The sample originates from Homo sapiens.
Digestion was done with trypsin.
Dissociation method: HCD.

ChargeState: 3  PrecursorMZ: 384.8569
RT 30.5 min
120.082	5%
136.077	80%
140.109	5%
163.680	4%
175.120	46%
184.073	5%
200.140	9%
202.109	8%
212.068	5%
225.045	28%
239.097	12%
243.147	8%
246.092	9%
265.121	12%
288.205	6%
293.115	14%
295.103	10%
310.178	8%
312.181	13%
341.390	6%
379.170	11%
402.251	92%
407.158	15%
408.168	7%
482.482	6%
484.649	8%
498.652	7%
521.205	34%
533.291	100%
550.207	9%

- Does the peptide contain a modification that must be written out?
  The answer is no.

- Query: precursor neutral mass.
  1151.549 Da; that is (m/z − 1.00728) times 3.

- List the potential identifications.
  YENNVMNIR [99%]

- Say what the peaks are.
  533.291 -> y4, 402.251 -> y3, 136.077 -> immonium Y, 175.120 -> y1, 521.205 -> b4, 407.158 -> b3, 293.115 -> b2, 265.121 -> a2, 379.170 -> a3, 246.092 -> internal-MN, 288.205 -> y2

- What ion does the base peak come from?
  It is y4 at m/z 533.291: the last 4 residues (MNIR), charge 1+.

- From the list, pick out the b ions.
  b2, b3 and b4.